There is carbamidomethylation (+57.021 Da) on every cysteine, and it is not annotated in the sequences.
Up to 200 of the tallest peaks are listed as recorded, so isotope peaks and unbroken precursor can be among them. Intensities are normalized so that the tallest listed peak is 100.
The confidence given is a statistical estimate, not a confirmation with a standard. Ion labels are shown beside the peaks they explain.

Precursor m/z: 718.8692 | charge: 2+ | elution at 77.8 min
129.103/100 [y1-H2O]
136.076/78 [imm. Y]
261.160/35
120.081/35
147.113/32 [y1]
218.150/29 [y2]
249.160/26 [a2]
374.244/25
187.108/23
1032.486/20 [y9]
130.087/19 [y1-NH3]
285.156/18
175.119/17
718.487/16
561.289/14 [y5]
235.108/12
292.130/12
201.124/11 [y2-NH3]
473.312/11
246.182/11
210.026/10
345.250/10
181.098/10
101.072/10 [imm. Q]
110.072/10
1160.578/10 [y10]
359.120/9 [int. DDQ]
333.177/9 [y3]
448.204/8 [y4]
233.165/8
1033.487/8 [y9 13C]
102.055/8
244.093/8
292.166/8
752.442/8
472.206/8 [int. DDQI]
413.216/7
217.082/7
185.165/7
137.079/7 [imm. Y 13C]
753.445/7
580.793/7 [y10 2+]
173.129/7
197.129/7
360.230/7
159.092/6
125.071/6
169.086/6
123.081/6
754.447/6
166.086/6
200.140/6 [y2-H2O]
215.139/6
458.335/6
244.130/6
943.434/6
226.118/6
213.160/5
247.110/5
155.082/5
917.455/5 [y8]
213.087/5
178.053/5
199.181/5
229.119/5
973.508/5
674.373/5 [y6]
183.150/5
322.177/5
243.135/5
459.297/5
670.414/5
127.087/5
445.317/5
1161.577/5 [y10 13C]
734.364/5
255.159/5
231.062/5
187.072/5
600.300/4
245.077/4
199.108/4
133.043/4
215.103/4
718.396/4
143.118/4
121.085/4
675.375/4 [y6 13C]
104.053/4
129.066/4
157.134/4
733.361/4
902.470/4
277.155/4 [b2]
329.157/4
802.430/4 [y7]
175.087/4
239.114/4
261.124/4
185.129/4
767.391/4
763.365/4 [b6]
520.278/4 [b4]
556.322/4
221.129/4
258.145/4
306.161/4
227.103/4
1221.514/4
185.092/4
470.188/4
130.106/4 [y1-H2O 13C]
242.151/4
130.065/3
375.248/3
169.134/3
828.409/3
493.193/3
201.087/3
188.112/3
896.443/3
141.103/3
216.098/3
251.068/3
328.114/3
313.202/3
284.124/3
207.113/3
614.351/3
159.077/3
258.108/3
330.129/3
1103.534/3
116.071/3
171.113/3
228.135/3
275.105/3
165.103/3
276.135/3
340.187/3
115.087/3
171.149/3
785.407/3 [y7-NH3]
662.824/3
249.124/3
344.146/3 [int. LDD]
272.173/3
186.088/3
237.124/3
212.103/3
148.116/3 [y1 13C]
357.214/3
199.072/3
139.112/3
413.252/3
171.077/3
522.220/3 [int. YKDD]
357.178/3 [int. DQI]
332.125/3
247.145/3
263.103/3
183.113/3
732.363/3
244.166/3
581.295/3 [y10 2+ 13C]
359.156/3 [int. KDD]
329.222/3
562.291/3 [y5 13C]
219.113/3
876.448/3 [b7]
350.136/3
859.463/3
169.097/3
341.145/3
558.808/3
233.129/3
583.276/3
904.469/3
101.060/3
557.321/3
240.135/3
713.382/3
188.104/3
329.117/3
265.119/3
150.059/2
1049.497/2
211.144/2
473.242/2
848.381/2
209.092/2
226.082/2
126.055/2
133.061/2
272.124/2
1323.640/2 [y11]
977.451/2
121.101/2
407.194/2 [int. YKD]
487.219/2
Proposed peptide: LYKDDQILDDAK 99%
PTMs: none
Chemical formula: C63H101N15O23
Theoretical neutral mass: 1435.7195 Da
Matched intensity: 37%
Bond coverage: 11 of 11
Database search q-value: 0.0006
Order not fixed by the main ion series: none

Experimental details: Cleavage enzyme: trypsin. Instrument and fragmentation method: Q Exactive, HCD.